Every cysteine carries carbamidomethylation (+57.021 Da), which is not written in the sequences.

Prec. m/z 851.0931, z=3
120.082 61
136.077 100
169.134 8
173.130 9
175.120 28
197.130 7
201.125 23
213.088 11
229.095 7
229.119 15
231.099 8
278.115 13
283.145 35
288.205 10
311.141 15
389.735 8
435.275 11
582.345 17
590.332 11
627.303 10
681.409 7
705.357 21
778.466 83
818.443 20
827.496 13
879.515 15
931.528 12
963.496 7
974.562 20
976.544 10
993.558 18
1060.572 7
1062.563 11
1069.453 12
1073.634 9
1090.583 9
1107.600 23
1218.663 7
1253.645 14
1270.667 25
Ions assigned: 175.120 (y1), 288.205 (y2), 435.275 (y3), 582.345 (y4), 681.409 (y5), 778.466 (y6), 389.735 (y6^2+), 879.515 (y7), 993.558 (y8), 1107.600 (y9), 1270.667 (y10), 311.141 (b2), 1069.453 (b9), 1090.583 (y9-NH3), 1253.645 (y10-NH3), 283.145 (a2), 169.134 (int PV-CO), 197.130 (int PV), 201.125 (int LD-CO), 213.088 (int TE-H2O), 229.095 (int NN), 229.119 (int LD), 231.099 (int TE), 278.115 (int YN), 120.082 (imm(F)), 136.077 (imm(Y))
Leading candidate: FYTEEGNLDLVYNNTPVFFIR (secure)
Mods: none
Backbone bonds with an ion: 12 of 20
Protein match: Peroxisomal catalase (CAT1, O13289)
Organism: Candida albicans
Neutral mass: 2550.257 Da
Order not fixed by the main ion series: F1-Y2, T3-D9, L10-V11

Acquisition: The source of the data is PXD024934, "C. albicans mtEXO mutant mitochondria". Source organism: Candida albicans. Digestion of the proteins employed trypsin. Instrument: LTQ Orbitrap Elite; fragmentation: HCD.